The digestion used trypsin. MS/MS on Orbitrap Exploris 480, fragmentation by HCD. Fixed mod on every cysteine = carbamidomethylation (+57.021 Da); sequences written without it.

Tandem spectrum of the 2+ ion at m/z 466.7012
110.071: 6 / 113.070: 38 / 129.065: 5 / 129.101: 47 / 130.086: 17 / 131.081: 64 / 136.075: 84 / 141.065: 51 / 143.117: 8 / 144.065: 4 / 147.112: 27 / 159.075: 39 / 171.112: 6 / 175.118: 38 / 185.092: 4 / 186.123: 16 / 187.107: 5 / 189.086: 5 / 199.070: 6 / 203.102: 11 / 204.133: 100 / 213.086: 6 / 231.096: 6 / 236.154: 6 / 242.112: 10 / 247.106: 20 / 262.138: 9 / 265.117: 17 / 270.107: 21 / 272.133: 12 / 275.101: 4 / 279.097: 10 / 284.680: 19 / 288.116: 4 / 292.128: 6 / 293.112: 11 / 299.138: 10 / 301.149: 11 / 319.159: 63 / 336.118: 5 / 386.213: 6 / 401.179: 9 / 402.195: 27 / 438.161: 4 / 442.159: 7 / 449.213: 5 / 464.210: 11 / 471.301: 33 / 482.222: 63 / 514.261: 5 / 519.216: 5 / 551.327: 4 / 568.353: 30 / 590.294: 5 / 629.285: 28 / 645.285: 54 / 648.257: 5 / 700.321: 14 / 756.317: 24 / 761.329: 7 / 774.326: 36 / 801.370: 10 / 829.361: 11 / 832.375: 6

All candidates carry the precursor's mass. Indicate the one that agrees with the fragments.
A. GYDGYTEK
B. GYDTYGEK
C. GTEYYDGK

Answer: C

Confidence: confident
Ions assigned: 147.112 -> y1, 204.133 -> y2, 319.159 -> y3, 482.222 -> y4, 645.285 -> y5, 774.326 -> y6, 159.075 -> b2, 288.116 -> b3, 129.101 -> y1-H2O, 130.086 -> y1-NH3, 186.123 -> y2-H2O, 187.107 -> y2-NH3, 301.149 -> y3-H2O, 464.210 -> y4-H2O, 756.317 -> y6-H2O, 141.065 -> b2-H2O, 270.107 -> b3-H2O, 131.081 -> a2, 203.102 -> int. TE-CO, 213.086 -> int. TE-H2O, 231.096 -> int. TE, 265.117 -> int. EY-CO, 275.101 -> int. EY-H2O, 279.097 -> int. YD, 293.112 -> int. EY, 336.118 -> int. YDG, 442.159 -> int. YYD, 136.075 -> imm(Y)